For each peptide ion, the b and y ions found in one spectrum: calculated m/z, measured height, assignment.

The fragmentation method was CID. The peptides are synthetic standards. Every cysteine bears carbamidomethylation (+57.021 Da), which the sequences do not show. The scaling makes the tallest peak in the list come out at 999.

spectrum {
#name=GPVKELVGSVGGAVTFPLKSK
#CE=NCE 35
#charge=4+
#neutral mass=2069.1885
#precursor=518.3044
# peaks
• [147.113 1] (y(1))
• [155.081 6] (b(2))
• [159.113 4] (y(4)+++)
• [191.464 1] (y(5)+++)
• [191.626 1] (b(4)++)
• [234.145 3] (y(2))
• [238.166 1] (y(4)++)
• [240.487 3] (y(6)+++)
• [254.150 35] (b(3))
• [256.147 1] (b(5)++)
• [274.169 3] (y(7)+++)
• [286.692 35] (y(5)++)
• [307.192 1] (y(8)+++)
• [312.689 51] (b(6)++)
• [330.871 6] (y(9)+++)
• [349.878 6] (y(10)+++)
• [360.226 21] (y(6)++)
• [362.224 320] (b(7)++)
• [362.240 320] (y(3))
• [368.885 6] (y(11)+++)
• [382.245 36] (b(4))
• [390.734 37] (b(8)++)
• [401.908 128] (y(12)+++)
• [410.750 13] (y(7)++)
• [430.919 93] (y(13)+++)
• [434.250 74] (b(9)++)
• [475.324 152] (y(4))
• [482.949 62] (y(15)+++)
• [483.785 180] (b(10)++)
• [495.803 29] (y(9)++)
• [511.287 10] (b(5))
• [512.295 1] (b(11)++)
• [524.313 115] (y(10)++)
• [540.806 4] (b(12)++)
• [552.824 999] (y(11)++)
• [563.658 11] (y(17)+++)
• [572.377 99] (y(5))
• [576.325 15] (b(13)++)
• [602.358 197] (y(12)++)
• [606.356 59] (y(18)+++)
• [624.372 166] (b(6))
• [639.379 87] (y(19)+++)
• [642.035 20] (b(20)+++)
• [645.874 229] (y(13)++)
• [671.730 16] (y(20)+++)
• [674.385 733] (y(14)++)
• [719.445 22] (y(6))
• [723.440 254] (b(7))
• [749.917 5] (b(16)++)
• [780.461 41] (b(8))
• [798.443 1] (b(17)++)
• [820.493 30] (y(7))
• [844.983 1] (y(17)++)
• [867.493 54] (b(9))
• [909.030 2] (y(18)++)
• [919.561 3] (y(8))
• [958.564 1] (y(19)++)
• [966.562 1] (b(10))
• [1104.641 1] (y(11))
}

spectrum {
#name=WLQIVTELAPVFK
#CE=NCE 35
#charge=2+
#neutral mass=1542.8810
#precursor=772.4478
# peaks
• [294.181 58] (y(2))
• [300.171 30] (b(2))
• [393.250 11] (y(3))
• [428.229 78] (b(3))
• [490.302 999] (y(4))
• [502.295 4] (y(9)++)
• [541.313 85] (b(4))
• [561.340 335] (y(5))
• [622.866 154] (y(11)++)
• [640.382 164] (b(5))
• [674.424 137] (y(6))
• [679.408 14] (y(12)++)
• [741.429 106] (b(6))
• [803.466 146] (y(7))
• [870.472 64] (b(7))
• [904.514 377] (y(8))
• [983.556 187] (b(8))
• [1003.582 282] (y(9))
• [1054.593 734] (b(9))
• [1116.666 159] (y(10))
• [1151.646 14] (b(10))
• [1244.725 103] (y(11))
• [1250.714 28] (b(11))
• [1357.809 8] (y(12))
• [1397.783 62] (b(12))
}

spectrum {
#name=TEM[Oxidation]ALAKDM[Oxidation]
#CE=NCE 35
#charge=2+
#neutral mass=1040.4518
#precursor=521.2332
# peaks
• [166.053 258] (y(1))
• [231.098 767] (b(2))
• [281.080 61] (y(2))
• [297.152 127] (y(5)++)
• [378.133 14] (b(3))
• [406.188 103] (y(7)++)
• [409.175 63] (y(3))
• [438.710 229] (b(8)++)
• [449.170 43] (b(4))
• [470.709 102] (y(8)++)
• [480.212 181] (y(4))
• [562.254 59] (b(5))
• [593.296 37] (y(5))
• [633.291 70] (b(6))
• [664.333 43] (y(6))
• [761.386 80] (b(7))
• [811.369 999] (y(7))
• [876.413 430] (b(8))
• [940.411 7] (y(8))
}

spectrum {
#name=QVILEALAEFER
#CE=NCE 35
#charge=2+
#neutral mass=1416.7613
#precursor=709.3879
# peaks
• [228.134 77] (b(2))
• [304.162 74] (y(2))
• [341.218 123] (b(3))
• [418.219 4] (y(7)++)
• [451.230 387] (y(3))
• [454.302 70] (b(4))
• [482.740 5] (y(8)++)
• [539.282 81] (y(9)++)
• [580.273 745] (y(4))
• [583.345 121] (b(5))
• [595.824 61] (y(10)++)
• [645.359 4] (y(11)++)
• [651.310 999] (y(5))
• [654.382 159] (b(6))
• [764.394 534] (y(6))
• [767.466 311] (b(7))
• [835.431 751] (y(7))
• [838.503 311] (b(8))
• [964.473 586] (y(8))
• [967.546 187] (b(9))
• [1077.557 467] (y(9))
• [1114.614 70] (b(10))
• [1190.642 488] (y(10))
• [1243.657 80] (b(11))
• [1289.710 5] (y(11))
}

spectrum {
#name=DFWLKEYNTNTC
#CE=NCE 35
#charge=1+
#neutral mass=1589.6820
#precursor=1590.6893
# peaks
• [449.182 87] (b(3))
• [495.187 1] (y(4))
• [562.266 260] (b(4))
• [609.230 22] (y(5))
• [690.361 82] (b(5))
• [772.293 70] (y(6))
• [819.404 757] (b(6))
• [901.336 52] (y(7))
• [982.467 766] (b(7))
• [1029.431 601] (y(8))
• [1096.510 384] (b(8))
• [1142.515 404] (y(9))
• [1197.557 280] (b(9))
• [1311.600 532] (b(10))
• [1328.594 397] (y(10))
• [1412.648 389] (b(11))
• [1475.662 999] (y(11))
}

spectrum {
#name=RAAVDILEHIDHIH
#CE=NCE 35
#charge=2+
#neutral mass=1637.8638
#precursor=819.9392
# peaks
• [269.161 28] (y(2))
• [299.183 5] (b(3))
• [370.227 18] (b(7)++)
• [398.251 16] (b(4))
• [406.220 90] (y(3))
• [450.720 1] (y(7)++)
• [503.277 57] (b(9)++)
• [507.262 1] (y(8)++)
• [513.278 204] (b(5))
• [521.247 53] (y(4))
• [559.819 31] (b(10)++)
• [617.333 186] (b(11)++)
• [621.317 12] (y(10)++)
• [626.362 40] (b(6))
• [634.331 33] (y(5))
• [685.862 999] (b(12)++)
• [706.370 11] (y(12)++)
• [739.446 72] (b(7))
• [742.404 988] (b(13)++)
• [771.390 127] (y(6))
• [868.489 160] (b(8))
• [900.432 34] (y(7))
• [1005.548 89] (b(9))
• [1013.516 26] (y(8))
• [1118.632 159] (b(10))
• [1126.600 153] (y(9))
• [1233.659 375] (b(11))
• [1241.627 10] (y(10))
• [1340.696 2] (y(11))
• [1370.718 68] (b(12))
• [1411.733 8] (y(12))
• [1482.770 19] (y(13))
• [1483.802 104] (b(13))
}

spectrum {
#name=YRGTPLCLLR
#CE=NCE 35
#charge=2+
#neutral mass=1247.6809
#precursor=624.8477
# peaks
• [175.119 11] (y(1))
• [288.150 60] (b(5)++)
• [288.203 60] (y(2))
• [320.172 190] (b(2))
• [344.692 17] (b(6)++)
• [377.193 24] (b(3))
• [386.231 35] (y(6)++)
• [401.287 52] (y(3))
• [424.708 93] (b(7)++)
• [465.266 10] (y(8)++)
• [478.241 111] (b(4))
• [481.250 89] (b(8)++)
• [537.792 34] (b(9)++)
• [543.316 114] (y(9)++)
• [561.318 139] (y(4))
• [575.294 35] (b(5))
• [674.402 52] (y(5))
• [688.378 122] (b(6))
• [771.455 720] (y(6))
• [848.408 148] (b(7))
• [872.502 126] (y(7))
• [929.524 999] (y(8))
• [961.492 277] (b(8))
• [1074.576 388] (b(9))
• [1085.625 5] (y(9))
}

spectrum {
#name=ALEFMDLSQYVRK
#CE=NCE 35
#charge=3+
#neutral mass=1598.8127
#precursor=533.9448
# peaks
• [185.128 55] (b(2))
• [201.645 1] (y(3)++)
• [303.214 2] (y(2))
• [314.171 18] (b(3))
• [347.206 1] (y(5)++)
• [390.722 8] (y(6)++)
• [402.282 1] (y(3))
• [447.264 7] (y(7)++)
• [461.239 7] (b(4))
• [504.777 16] (y(8)++)
• [565.346 1] (y(4))
• [570.298 30] (y(9)++)
• [592.280 4] (b(5))
• [643.832 238] (y(10)++)
• [708.353 999] (y(11)++)
• [727.361 1] (b(12)++)
• [764.895 18] (y(12)++)
• [820.391 1] (b(7))
• [893.520 1] (y(7))
• [1198.545 1] (b(10))
}

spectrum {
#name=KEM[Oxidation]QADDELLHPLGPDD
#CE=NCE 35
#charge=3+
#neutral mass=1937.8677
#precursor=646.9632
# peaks
• [203.094 1] (b(3)++)
• [249.072 27] (y(2))
• [258.145 8] (b(2))
• [302.642 13] (b(5)++)
• [346.124 69] (y(3))
• [360.155 11] (b(6)++)
• [403.146 151] (y(4))
• [405.180 22] (b(3))
• [432.217 19] (y(8)++)
• [482.190 51] (b(8)++)
• [516.230 58] (y(5))
• [533.239 379] (b(4))
• [538.732 114] (b(9)++)
• [553.280 19] (y(10)++)
• [595.274 183] (b(10)++)
• [604.276 64] (b(5))
• [610.793 34] (y(11)++)
• [613.283 194] (y(6))
• [663.803 321] (b(11)++)
• [668.307 10] (y(12)++)
• [703.825 21] (y(13)++)
• [712.330 55] (b(12)++)
• [719.303 35] (b(6))
• [750.342 154] (y(7))
• [767.855 21] (y(14)++)
• [768.872 704] (b(13)++)
• [797.383 522] (b(14)++)
• [834.330 42] (b(7))
• [841.372 17] (y(15)++)
• [845.909 45] (b(15)++)
• [863.426 110] (y(8))
• [903.422 999] (b(16)++)
• [905.894 119] (y(16)++)
• [963.372 52] (b(8))
• [976.510 25] (y(9))
• [1076.456 28] (b(9))
• [1105.552 5] (y(10))
• [1189.541 7] (b(10))
• [1326.599 2] (b(11))
}

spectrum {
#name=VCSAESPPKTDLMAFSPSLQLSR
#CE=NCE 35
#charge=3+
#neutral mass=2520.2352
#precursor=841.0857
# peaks
• [252.150 3] (y(4)++)
• [260.106 9] (b(2))
• [262.151 13] (y(2))
• [347.138 4] (b(3))
• [375.235 52] (y(3))
• [400.735 71] (y(7)++)
• [418.175 5] (b(4))
• [444.251 21] (y(8)++)
• [478.729 3] (b(9)++)
• [503.294 51] (y(4))
• [517.785 25] (y(9)++)
• [529.253 14] (b(10)++)
• [547.218 35] (b(5))
• [553.304 32] (y(10)++)
• [586.766 16] (b(11)++)
• [616.378 75] (y(5))
• [618.824 55] (y(11)++)
• [634.250 84] (b(6))
• [643.308 45] (b(12)++)
• [675.366 22] (y(12)++)
• [703.410 70] (y(6))
• [708.828 162] (b(13)++)
• [731.303 37] (b(7))
• [732.879 62] (y(13)++)
• [744.347 401] (b(14)++)
• [783.403 86] (y(14)++)
• [800.462 999] (y(7))
• [817.881 441] (b(15)++)
• [828.356 19] (b(8))
• [847.451 14] (y(15)++)
• [861.397 313] (b(16)++)
• [887.495 569] (y(8))
• [909.924 30] (b(17)++)
• [944.503 80] (y(17)++)
• [953.440 77] (b(18)++)
• [956.451 22] (b(9))
• [988.019 66] (y(18)++)
• [1034.563 330] (y(9))
• [1052.541 26] (y(19)++)
• [1057.498 17] (b(10))
• [1074.011 41] (b(20)++)
• [1105.600 152] (y(10))
• [1130.553 68] (b(21)++)
• [1131.575 143] (y(21)++)
• [1172.525 14] (b(11))
• [1174.069 74] (b(22)++)
• [1211.591 5] (y(22)++)
• [1236.641 22] (y(11))
• [1285.609 40] (b(12))
• [1349.725 4] (y(12))
• [1416.650 42] (b(13))
• [1464.752 5] (y(13))
• [1487.687 45] (b(14))
• [1565.799 1] (y(14))
• [1634.755 18] (b(15))
• [1721.787 20] (b(16))
}

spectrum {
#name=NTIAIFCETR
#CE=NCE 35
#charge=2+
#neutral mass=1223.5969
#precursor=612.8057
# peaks
• [175.119 6] (y(1))
• [216.098 110] (b(2))
• [276.167 75] (y(2))
• [329.182 231] (b(3))
• [356.658 8] (y(5)++)
• [400.219 271] (b(4))
• [405.209 75] (y(3))
• [413.200 47] (y(6)++)
• [448.718 4] (y(7)++)
• [505.260 181] (y(8)++)
• [513.303 262] (b(5))
• [555.784 42] (y(9)++)
• [565.240 279] (y(4))
• [660.372 87] (b(6))
• [712.308 822] (y(5))
• [820.402 30] (b(7))
• [825.392 466] (y(6))
• [896.429 999] (y(7))
• [949.445 50] (b(8))
• [1009.514 308] (y(8))
• [1050.492 46] (b(9))
• [1110.561 1] (y(9))
}

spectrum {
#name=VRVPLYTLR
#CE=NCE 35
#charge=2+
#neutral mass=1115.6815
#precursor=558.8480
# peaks
• [175.119 191] (y(1))
• [226.653 5] (b(4)++)
• [256.177 299] (b(2))
• [283.195 7] (b(5)++)
• [288.203 36] (y(2))
• [333.203 4] (y(5)++)
• [355.245 102] (b(3))
• [364.726 19] (b(6)++)
• [381.729 103] (y(6)++)
• [389.251 58] (y(3))
• [415.250 51] (b(7)++)
• [431.263 32] (y(7)++)
• [452.298 12] (b(4))
• [509.314 69] (y(8)++)
• [552.314 106] (y(4))
• [565.382 74] (b(5))
• [665.398 78] (y(5))
• [728.445 213] (b(6))
• [762.451 999] (y(6))
• [829.493 189] (b(7))
• [861.519 622] (y(7))
• [942.577 343] (b(8))
• [1017.620 1] (y(8))
}

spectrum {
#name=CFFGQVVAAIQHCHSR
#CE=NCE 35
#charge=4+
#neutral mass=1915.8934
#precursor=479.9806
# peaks
• [175.119 12] (y(1))
• [187.085 6] (y(4)+++)
• [200.109 6] (y(3)++)
• [262.151 5] (y(2))
• [275.458 1] (y(6)+++)
• [280.124 17] (y(4)++)
• [308.106 21] (b(2))
• [313.152 12] (y(7)+++)
• [336.831 5] (y(8)+++)
• [348.653 10] (y(5)++)
• [360.510 99] (y(9)+++)
• [393.533 231] (y(10)+++)
• [399.210 18] (y(3))
• [412.683 20] (y(6)++)
• [455.175 69] (b(3))
• [469.225 125] (y(7)++)
• [469.242 125] (y(12)+++)
• [488.249 7] (y(13)+++)
• [504.743 285] (y(8)++)
• [512.196 22] (b(4))
• [537.272 74] (y(14)+++)
• [540.262 999] (y(9)++)
• [552.591 4] (b(14)+++)
• [559.241 15] (y(4))
• [581.601 11] (b(15)+++)
• [586.295 22] (y(15)+++)
• [589.796 302] (y(10)++)
• [639.330 72] (y(11)++)
• [640.255 223] (b(5))
• [696.299 8] (y(5))
• [703.359 3] (y(12)++)
• [739.323 222] (b(6))
• [824.358 2] (y(6))
• [828.382 4] (b(14)++)
• [838.392 24] (b(7))
• [909.429 2] (b(8))
• [980.466 7] (b(9))
• [1178.585 1] (y(10))
}